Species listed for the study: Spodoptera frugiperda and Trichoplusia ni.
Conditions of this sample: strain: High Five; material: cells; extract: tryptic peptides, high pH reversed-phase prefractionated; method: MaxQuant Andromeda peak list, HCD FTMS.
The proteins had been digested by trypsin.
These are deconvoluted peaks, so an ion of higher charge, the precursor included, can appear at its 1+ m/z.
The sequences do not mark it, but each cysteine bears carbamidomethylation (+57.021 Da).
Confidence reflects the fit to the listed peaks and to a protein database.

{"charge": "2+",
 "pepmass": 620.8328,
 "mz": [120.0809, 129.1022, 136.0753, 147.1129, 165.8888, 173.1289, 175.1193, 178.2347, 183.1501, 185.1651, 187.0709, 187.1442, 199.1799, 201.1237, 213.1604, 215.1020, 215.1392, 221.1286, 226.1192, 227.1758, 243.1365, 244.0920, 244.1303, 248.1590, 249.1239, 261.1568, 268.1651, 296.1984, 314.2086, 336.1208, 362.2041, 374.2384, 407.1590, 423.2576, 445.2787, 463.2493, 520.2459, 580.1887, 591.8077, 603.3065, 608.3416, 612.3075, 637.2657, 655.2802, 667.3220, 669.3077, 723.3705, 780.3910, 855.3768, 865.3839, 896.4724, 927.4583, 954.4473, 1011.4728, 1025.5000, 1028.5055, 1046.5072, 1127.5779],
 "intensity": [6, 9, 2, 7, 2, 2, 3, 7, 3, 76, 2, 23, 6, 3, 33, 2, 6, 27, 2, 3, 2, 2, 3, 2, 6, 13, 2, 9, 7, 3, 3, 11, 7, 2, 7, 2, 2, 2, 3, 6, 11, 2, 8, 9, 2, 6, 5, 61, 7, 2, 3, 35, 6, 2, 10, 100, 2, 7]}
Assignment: LVTFGDYALNK (very high, 99%)
Chemical formula: C58H89N13O17
Monoisotopic mass: 1239.6499 Da
Error: +0.9 ppm
Intensity explained: 76%
Backbone bonds with an ion: 10 of 10
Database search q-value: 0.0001
Measured neutral mass: 1239.651 Da
Order taken from the database: none
Interpreted peaks:
147.1129,y1
261.1568,y2
374.2384,y3
445.2787,y4
608.3416,y5
723.3705,y6
780.3910,y7
927.4583,y8
1028.5055,y9
1127.5779,y10
213.1604,b2
314.2086,b3
129.1022,y1-H2O
244.1303,y2-NH3
1011.4728,y9-NH3
296.1984,b3-H2O
185.1651,a2
173.1289,int. VT-CO
201.1237,int. VT
221.1286,int. TF-CO
249.1239,int. TF
336.1208,int. GDY
407.1590,int. GDYA
120.0809,imm. F
136.0753,imm. Y